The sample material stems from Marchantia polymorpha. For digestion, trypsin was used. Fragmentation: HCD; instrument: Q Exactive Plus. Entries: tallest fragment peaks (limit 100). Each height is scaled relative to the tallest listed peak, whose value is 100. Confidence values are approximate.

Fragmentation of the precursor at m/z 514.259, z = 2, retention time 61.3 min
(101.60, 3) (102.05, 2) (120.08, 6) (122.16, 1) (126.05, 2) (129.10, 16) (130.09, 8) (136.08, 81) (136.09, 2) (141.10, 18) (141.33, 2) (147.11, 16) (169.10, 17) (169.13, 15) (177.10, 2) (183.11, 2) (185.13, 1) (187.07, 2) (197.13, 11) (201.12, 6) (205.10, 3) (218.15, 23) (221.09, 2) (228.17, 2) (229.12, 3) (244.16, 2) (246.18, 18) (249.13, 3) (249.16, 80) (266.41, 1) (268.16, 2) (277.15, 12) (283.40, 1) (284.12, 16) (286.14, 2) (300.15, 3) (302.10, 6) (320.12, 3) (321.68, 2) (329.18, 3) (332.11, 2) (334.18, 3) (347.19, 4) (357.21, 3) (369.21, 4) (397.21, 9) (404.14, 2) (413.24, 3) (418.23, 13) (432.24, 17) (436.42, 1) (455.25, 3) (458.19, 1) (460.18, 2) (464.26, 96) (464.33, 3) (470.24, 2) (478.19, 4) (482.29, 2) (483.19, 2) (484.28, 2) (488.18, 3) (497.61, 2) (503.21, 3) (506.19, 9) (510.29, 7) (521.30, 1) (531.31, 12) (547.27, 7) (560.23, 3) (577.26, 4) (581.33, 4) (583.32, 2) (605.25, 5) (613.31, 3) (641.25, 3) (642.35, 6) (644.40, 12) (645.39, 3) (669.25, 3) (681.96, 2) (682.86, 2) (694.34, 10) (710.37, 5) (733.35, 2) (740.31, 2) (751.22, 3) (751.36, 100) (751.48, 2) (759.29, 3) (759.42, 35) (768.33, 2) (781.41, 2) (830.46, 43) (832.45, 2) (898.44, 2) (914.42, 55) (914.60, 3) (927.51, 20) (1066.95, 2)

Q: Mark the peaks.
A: 147.11: y1; 246.18: y2; 432.24: y4; 547.27: y5; 694.34: y6; 751.36: y7; 914.42: y8; 277.15: b2; 334.18: b3; 129.10: y1-18; 130.09: y1-17; 228.17: y2-18; 357.21: y3-18; 733.35: y7-18; 249.16: a2; 177.10: int. GF-28; 187.07: int. GE; 201.12: int. EV-28; 205.10: int. GF; 221.09: int. YG; 229.12: int. EV; 286.14: int. GEV; 302.10: int. DGE; 320.12: int. GFD; 483.19: int. YGFD; 102.05: imm(E); 120.08: imm(F); 136.08: imm(Y)

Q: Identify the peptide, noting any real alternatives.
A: IYGFDGEVK - almost certain
Further peaks fit a co-eluting peptide: VPADLLAEAK [z=2] - 197.13: b2; 218.15: y2; 268.16: b3; 347.19: y3; 418.23: y4; 531.31: y5; 644.40: y6; 759.42: y7; 830.46: y8; 927.51: y9